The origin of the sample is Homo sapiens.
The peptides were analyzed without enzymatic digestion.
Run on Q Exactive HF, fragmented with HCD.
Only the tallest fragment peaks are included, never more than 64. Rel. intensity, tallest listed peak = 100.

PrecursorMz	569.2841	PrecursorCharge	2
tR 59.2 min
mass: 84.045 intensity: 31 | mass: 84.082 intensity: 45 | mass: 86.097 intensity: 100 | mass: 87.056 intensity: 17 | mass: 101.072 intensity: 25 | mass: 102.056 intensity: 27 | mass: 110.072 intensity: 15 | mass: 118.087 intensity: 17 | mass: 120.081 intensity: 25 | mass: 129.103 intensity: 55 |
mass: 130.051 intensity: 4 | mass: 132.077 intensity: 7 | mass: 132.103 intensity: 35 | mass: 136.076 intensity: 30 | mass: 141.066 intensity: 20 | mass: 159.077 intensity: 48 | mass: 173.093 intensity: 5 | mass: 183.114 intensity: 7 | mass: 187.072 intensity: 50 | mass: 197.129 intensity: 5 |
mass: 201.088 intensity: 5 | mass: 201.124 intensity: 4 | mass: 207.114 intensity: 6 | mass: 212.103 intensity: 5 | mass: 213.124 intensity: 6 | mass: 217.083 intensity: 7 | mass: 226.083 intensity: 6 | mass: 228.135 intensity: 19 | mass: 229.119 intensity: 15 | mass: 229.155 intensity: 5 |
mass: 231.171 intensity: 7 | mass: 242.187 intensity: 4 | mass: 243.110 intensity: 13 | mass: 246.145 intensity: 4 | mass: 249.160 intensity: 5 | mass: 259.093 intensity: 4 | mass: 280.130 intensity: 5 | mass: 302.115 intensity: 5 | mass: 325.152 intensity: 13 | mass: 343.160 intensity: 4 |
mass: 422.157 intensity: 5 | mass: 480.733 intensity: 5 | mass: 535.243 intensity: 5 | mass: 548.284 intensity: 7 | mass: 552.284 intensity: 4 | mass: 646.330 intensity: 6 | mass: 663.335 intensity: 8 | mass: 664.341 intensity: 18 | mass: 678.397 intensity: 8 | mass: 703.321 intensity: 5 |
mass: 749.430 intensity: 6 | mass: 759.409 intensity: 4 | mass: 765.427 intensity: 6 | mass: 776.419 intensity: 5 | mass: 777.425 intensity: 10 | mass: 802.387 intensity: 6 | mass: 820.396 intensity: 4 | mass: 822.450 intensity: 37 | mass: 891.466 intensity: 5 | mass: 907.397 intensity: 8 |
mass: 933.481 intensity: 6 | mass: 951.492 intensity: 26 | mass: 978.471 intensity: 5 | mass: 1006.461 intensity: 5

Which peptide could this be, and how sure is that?
GEEGSFRGSVL
Posterior probability: 99%

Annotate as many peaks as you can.
imm L/I 86.097, b2 187.072, a2 159.077, y8 822.450, y1 132.103, imm E-18 84.045, imm E 102.056, y9 951.492, imm F 120.081, y6 678.397, b9 907.397, y2 231.171, y9-18 933.481, y7 765.427, a10 978.471, b10 1006.461

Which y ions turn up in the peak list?
y1, y2, y6, y7, y8 and y9.

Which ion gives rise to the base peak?
That peak, m/z 86.097, is imm L/I: the immonium ion of leucine or isoleucine.